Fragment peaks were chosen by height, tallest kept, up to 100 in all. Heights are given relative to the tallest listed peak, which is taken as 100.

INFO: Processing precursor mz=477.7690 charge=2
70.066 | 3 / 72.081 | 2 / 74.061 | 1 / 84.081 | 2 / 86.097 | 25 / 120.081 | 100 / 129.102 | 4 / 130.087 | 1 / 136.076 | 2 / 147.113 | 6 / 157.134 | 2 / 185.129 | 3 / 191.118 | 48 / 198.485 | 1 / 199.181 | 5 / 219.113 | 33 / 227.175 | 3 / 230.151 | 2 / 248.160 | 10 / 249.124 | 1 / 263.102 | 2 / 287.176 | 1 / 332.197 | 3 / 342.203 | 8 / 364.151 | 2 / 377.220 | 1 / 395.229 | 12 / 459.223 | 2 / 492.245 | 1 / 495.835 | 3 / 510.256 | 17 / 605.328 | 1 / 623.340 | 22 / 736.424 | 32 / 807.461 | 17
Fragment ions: 147.113 y1 +K, 248.160 y2 +T, 395.229 y3 +F, 510.256 y4 +D, 623.340 y5 +L, 736.424 y6 +L, 807.461 y7 +A, 219.113 b2 +FA, 332.197 b3 +L, 129.102 y1-18, 130.087 y1-17, 230.151 y2-18, 377.220 y3-18, 492.245 y4-18, 605.328 y5-18, 191.118 a2, 157.134 AL-28 internal, 185.129 AL internal, 199.181 LL-28 internal, 227.175 LL internal, 249.124 FT internal, 263.102 DF internal, 342.203 LLD internal, 364.151 DFT internal, 74.061 immonium T, 84.081 immonium K-17, 86.097 immonium L/I, 120.081 immonium F
Leading candidate: FALLDFTK, secure, 99%
PTMs: none | Formula: C47H71N9O12 | Intensity explained: 96% | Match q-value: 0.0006 | Protein: Glutamine synthetase (SMACR_07837, A0A8S8ZSJ5) | Organism: Sordaria macrospora

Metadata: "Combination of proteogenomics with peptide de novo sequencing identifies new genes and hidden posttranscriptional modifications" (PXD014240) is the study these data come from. Source species: Sordaria macrospora. Recorded for this sample: strain: R19027 (wild type); genotype: wild type; genome: PRJNA391581; material: mycelium; time: 7 days; medium: BMM liquid medium; method: trypsin digestion, pH 8. The sample was digested using trypsin.